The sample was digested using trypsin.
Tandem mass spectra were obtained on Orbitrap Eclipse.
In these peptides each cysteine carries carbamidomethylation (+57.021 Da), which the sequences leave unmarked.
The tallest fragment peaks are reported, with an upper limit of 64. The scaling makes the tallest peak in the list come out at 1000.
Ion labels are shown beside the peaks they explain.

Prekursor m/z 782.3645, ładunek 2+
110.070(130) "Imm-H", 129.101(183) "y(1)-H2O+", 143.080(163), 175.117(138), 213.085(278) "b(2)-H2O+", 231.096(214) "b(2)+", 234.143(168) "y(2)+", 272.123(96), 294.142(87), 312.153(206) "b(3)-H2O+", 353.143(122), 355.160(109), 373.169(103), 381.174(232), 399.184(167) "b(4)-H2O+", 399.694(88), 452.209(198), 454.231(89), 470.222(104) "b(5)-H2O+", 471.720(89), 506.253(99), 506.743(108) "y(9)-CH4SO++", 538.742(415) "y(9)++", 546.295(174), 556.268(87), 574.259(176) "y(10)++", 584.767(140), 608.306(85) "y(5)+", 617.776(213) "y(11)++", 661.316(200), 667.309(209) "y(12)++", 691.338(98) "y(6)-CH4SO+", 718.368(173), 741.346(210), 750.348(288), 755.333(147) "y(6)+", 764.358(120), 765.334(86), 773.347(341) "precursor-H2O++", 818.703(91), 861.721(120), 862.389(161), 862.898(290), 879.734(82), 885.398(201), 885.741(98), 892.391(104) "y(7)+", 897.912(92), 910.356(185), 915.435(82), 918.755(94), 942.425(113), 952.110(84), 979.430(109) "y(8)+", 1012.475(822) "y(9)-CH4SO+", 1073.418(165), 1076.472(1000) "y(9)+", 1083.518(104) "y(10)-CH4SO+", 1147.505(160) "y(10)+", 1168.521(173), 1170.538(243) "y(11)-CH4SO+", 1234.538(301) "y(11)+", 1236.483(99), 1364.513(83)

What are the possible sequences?
ETVSAPSHM[+15.9949]TCLSK
Confidence: secure